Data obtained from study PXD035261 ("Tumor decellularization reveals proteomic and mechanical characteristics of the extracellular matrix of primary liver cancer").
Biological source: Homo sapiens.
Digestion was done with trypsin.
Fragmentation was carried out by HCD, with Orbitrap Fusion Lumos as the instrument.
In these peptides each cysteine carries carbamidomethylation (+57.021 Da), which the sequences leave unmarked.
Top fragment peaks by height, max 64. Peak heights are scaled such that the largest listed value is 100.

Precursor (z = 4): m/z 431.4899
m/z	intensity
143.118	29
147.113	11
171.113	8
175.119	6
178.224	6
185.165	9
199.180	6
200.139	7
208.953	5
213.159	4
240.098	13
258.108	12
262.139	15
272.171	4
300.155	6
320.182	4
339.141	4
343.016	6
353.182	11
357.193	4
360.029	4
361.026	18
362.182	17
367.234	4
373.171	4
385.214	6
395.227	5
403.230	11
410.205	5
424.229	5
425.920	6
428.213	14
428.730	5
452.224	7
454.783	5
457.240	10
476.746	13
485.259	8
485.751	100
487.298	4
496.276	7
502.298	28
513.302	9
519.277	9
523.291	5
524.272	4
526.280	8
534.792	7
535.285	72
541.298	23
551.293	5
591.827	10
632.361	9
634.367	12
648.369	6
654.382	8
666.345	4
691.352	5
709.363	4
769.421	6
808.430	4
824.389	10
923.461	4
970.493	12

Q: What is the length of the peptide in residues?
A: The peptide is 16 residues long.

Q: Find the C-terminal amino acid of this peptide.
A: The residue is lysine (K).

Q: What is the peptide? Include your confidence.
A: GLEQLLVGGSHLKEN[+0.9840]K
Confidence: confident, 99%

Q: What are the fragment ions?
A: 485.751 = y9^2 | 535.285 = y10^2 | 143.118 = a2 | 541.298 = b5 | 262.139 = y2 | 428.213 = b4 | 240.098 = int. EQ-18 | 476.746 = y9-18^2 | 258.108 = int. EQ | 970.493 = y9 | 147.113 = y1 | 591.827 = y11^2 | 457.240 = y8^2 | 632.361 = y5 | 519.277 = y4 | 513.302 = a5 | 185.165 = int. LV-28 | 171.113 = b2 | 654.382 = b6 | 526.280 = b15^3 | 385.214 = y6^2 | 300.155 = b3 | 648.369 = y12^2 | 769.421 = y6 | 523.291 = b5-18 | 428.730 = y7^2 | 410.205 = b4-18 | 357.193 = y10^3 | 213.159 = int. LV | 339.141 = int. GGSH | 524.272 = b5-17 | 373.171 = y3-18

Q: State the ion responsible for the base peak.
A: The annotation at m/z 485.751 is y9^2, which stands for the last 9 residues (GGSHLKENK), charge 2+.

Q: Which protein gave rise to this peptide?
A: Collagen alpha-1(VI) chain (COL6A1, P12109), residues 136 to 151.

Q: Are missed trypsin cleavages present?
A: Number missed: 1, directly after K13.

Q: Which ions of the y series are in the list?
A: y1, y2, y4, y5, y6, y7, y8, y9, y10, y11 and y12.